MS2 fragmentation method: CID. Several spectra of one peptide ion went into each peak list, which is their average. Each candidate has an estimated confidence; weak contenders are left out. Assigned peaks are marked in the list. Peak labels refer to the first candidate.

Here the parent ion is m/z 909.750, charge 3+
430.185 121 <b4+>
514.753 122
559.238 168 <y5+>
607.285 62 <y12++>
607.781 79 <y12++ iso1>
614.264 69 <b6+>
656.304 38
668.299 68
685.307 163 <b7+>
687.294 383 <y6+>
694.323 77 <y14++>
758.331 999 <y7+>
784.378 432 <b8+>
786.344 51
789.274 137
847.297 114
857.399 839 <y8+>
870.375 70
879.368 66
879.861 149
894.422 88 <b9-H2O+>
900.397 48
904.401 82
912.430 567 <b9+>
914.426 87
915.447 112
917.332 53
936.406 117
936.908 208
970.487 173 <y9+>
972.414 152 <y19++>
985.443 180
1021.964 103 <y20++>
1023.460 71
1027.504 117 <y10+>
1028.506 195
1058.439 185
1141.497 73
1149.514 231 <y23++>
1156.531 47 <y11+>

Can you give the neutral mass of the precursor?
Using (m/z − 1.00728) × 3, the mass is 2726.228 Da.

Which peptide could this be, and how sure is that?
{"DVSQPSAVQPDSESSGEGLVAQDDGPR": 0.99}

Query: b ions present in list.
b4, b6, b7, b8 and b9.

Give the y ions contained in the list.
y5, y6, y7, y8, y9, y10, y11, y12, y14, y19, y20 and y23.